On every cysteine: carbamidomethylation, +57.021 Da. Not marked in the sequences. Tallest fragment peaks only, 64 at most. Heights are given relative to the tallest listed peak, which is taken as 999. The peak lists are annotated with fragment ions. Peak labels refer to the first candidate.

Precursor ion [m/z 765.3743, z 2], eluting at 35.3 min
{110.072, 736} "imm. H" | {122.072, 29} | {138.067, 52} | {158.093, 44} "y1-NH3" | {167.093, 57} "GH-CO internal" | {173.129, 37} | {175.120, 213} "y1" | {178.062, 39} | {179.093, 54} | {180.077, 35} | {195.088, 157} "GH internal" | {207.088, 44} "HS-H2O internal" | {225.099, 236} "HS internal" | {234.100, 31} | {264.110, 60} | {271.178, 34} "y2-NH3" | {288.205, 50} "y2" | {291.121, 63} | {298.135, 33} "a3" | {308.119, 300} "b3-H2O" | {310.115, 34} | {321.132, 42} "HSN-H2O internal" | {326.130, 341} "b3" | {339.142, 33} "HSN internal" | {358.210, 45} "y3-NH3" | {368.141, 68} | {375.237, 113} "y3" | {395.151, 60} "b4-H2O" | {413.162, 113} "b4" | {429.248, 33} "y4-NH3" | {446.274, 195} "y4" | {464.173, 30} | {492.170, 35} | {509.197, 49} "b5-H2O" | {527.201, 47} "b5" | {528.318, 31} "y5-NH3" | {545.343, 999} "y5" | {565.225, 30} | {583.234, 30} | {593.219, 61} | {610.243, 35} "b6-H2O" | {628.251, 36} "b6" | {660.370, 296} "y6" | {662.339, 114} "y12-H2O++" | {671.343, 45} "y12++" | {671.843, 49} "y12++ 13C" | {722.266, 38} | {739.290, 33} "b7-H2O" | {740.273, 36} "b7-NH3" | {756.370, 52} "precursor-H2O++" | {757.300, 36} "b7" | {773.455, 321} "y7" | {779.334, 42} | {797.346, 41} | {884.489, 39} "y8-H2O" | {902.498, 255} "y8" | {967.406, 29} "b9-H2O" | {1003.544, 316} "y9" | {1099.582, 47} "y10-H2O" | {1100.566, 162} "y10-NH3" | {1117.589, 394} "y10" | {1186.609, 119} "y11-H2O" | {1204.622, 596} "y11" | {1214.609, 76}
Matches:
* MGHSNTEIDVASLR | almost certain, 99%
Calculated monoisotopic mass: 1528.7304 Da
Share of listed intensity explained: 89%
Cleavages seen: 12 of 13
Source protein: Adenosylhomocysteinase 3 (AHCYL2, Q96HN2)
Location: 478-491
Precursor neutral mass: 1528.734 Da
Residues the ladder does not order: M1-G2

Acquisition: The biological material was derived from Homo sapiens. Precursors were fragmented using HCD.